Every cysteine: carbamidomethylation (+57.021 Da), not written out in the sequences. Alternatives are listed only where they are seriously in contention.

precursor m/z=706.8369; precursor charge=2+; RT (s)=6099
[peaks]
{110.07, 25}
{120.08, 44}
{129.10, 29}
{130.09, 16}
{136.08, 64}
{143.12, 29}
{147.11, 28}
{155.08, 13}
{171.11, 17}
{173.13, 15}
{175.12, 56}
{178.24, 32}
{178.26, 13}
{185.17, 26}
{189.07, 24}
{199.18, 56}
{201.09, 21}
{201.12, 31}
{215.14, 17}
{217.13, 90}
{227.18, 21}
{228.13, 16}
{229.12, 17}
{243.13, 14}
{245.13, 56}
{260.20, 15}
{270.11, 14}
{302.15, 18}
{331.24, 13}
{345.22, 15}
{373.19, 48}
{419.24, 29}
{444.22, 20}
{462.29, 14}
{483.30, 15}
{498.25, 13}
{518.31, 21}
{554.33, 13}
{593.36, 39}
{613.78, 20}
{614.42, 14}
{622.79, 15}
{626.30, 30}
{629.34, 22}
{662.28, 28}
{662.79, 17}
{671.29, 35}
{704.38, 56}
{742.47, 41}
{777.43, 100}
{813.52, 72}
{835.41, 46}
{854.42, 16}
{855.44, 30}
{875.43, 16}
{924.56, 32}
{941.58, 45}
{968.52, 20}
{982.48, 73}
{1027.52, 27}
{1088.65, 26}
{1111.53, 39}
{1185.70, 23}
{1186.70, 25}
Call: MGLEFMGEVPFR
ID confidence: near certain
Calculated monoisotopic mass: 1411.6628 Da | Explained intensity: 22% | Bonds covered: 8 of 11 | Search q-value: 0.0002 | Specificity: one end was not made by the enzyme | Order not shown by the fragments: M1-G2, G7-E8, P10-F11
Peak assignments:
m/z 982.48: y8
m/z 704.38: y6
m/z 175.12: y1
m/z 835.41: y7
m/z 120.08: Imm-F
m/z 1111.53: y9
m/z 419.24: y3
m/z 189.07: b2
m/z 629.34: y5-H2O
m/z 518.31: y4
m/z 302.15: b3

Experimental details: The analysed material came from Moorella thermoacetica ATCC 39073. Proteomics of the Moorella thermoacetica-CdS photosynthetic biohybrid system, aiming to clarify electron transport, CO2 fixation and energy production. Conditions of this sample: strain: ATCC 39073. The proteins were cleaved with trypsin. The measurements used Orbitrap Fusion Lumos as the mass spectrometer and HCD for fragmentation.